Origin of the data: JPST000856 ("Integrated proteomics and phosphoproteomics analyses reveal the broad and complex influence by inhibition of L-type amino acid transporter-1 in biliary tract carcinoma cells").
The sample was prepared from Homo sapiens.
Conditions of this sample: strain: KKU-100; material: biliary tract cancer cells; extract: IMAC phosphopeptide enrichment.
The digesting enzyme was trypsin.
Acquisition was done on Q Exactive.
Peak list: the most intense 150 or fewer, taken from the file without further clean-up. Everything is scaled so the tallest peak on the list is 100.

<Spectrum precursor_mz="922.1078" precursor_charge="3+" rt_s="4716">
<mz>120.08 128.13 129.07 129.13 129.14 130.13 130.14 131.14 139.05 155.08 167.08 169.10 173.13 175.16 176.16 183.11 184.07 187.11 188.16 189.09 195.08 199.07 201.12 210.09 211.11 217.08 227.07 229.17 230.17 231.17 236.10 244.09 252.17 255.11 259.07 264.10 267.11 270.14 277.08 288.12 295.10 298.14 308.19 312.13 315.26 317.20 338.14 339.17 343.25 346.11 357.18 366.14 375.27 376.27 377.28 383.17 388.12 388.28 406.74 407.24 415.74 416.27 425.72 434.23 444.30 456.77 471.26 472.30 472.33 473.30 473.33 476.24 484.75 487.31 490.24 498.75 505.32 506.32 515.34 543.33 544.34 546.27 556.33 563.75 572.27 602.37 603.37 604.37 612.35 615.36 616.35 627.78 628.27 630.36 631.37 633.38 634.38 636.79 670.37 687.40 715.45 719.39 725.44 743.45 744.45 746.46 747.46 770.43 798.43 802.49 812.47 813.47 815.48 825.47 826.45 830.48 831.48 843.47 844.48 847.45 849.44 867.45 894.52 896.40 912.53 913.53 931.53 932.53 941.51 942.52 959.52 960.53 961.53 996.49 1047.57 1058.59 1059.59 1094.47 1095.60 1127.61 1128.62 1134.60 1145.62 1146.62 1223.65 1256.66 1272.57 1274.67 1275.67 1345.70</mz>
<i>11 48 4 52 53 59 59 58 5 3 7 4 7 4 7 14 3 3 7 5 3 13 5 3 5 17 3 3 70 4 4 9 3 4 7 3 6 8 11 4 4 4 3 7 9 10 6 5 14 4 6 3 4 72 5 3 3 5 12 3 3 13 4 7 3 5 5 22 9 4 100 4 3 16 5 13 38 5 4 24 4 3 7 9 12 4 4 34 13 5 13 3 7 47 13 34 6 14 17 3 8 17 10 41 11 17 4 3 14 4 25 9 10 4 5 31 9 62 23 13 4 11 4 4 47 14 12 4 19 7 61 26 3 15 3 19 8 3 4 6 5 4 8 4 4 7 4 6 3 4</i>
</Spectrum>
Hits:
1) (+229.16)-IEASLSEVSEAGAS(+79.97)NPS(+79.97)LQEK(+229.16) - 99%
Precursor error: -0.2 ppm
Explained intensity: 65%
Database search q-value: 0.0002
Neutral mass: 2763.302 Da
Peak identities: 128.13 = reporter, 129.07 = internal AG, 129.13 = reporter, 129.14 = reporter, 130.13 = reporter, 130.14 = reporter, 131.14 = reporter, 169.10 = internal VS-18, 173.13 = internal SL-28, 183.11 = internal SL-18, 187.11 = internal VS, 189.09 = internal SE-28, 199.07 = internal SE-18, 201.12 = internal SL, 217.08 = internal SE, 230.17 = whole tag, 231.17 = whole tag iso1, 288.12 = internal EAS, 308.19 = y(3)-18^2, 315.26 = a(1), 343.25 = b(1), 376.27 = y(1), 377.28 = y(1) iso1, 444.30 = a(2), 456.77 = y(6)-98^2, 472.30 = b(2), 473.30 = b(2) iso1, 487.31 = y(2)-18, 505.32 = y(2), 506.32 = y(2) iso1, 515.34 = a(3), 543.33 = b(3), 544.34 = b(3) iso1, 602.37 = a(4), 612.35 = b(4)-18, 615.36 = y(3)-18, 616.35 = y(3)-17, 630.36 = b(4), 631.37 = b(4) iso1, 633.38 = y(3), 634.38 = y(3) iso1, 715.45 = a(5), 725.44 = b(5)-18, 743.45 = b(5), 744.45 = b(5) iso1, 746.46 = y(4), 747.46 = y(4) iso1, 802.49 = a(6), 812.47 = b(6)-18, 813.47 = b(6)-18 iso1, 815.48 = y(5)-98, 830.48 = b(6), 831.48 = b(6) iso1, 912.53 = y(6)-98, 913.53 = y(6)-98 iso1, 931.53 = a(7), 932.53 = a(7) iso1, 941.51 = b(7)-18, 942.52 = b(7)-18 iso1, 959.52 = b(7), 960.53 = b(7) iso1, 961.53 = b(7) iso2, 1058.59 = b(8), 1059.59 = b(8) iso1, 1127.61 = b(9)-18, 1128.62 = b(9)-18 iso1, 1145.62 = b(9), 1146.62 = b(9) iso1, 1256.66 = b(10)-18, 1274.67 = b(10), 1275.67 = b(10) iso1, 1345.70 = b(11)